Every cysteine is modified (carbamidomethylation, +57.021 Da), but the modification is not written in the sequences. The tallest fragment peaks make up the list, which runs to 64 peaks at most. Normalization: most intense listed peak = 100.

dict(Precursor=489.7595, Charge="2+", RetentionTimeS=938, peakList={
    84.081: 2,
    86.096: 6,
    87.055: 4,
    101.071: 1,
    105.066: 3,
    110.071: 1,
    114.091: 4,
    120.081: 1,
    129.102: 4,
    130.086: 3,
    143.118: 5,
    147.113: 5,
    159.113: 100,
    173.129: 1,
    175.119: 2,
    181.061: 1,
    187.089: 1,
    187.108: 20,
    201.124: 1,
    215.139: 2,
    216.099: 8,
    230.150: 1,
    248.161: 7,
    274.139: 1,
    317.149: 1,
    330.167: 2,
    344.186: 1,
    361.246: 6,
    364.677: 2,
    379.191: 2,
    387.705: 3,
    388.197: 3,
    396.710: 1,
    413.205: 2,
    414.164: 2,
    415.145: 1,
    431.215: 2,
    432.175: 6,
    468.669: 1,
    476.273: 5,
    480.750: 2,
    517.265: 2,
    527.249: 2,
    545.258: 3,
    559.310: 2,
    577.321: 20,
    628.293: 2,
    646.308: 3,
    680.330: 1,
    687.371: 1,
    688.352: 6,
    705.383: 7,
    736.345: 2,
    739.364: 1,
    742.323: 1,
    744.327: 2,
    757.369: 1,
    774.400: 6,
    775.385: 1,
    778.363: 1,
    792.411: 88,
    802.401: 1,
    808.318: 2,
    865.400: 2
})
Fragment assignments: y1 +K (147.11), y2 +T (248.16), y3 +L (361.25), y4 +D (476.27), y5 +T (577.32), y6 +Q (705.38), y7 +S (792.41), y7²⁺ (396.71), b2 +SV (187.11), b3 +S (274.14), y1-H2O (129.10), y1-NH3 (130.09), y2-H2O (230.15), y5-H2O (559.31), y6-H2O (687.37), y6-NH3 (688.35), y6-H2O²⁺ (344.19), y7-H2O (774.40), y7-NH3 (775.39), y7-H2O²⁺ (387.71), y7-NH3²⁺ (388.20), a2 (159.11), precursor-H2O²⁺ (480.75), LT internal (215.14), SQ internal (216.10), SQT internal (317.15), TDL internal (330.17), TDLT internal (431.22), SQTD internal (432.18), Imm-K-NH3 (84.08), Imm-L/I (86.10), Imm-Q (101.07)
Likeliest peptide: SVSQTDLTK [99%]
Modified residues: none; Calculated mass: 977.5029 Da; Share of listed intensity explained: 84%; Bond coverage: 7 of 8; Protein: Cell division protein CDC48CY (CDC48CY, A0A125YX45); Position in protein: 753-761; Measured neutral mass: 977.504 Da

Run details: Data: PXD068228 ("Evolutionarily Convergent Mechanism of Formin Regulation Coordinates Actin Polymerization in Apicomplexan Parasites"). Taxon: Toxoplasma gondii ME49. The sample: strain: ME49; extract: in-gel tryptic digest. The proteins underwent trypsin digestion. Measurements were performed with Orbitrap Eclipse as the instrument.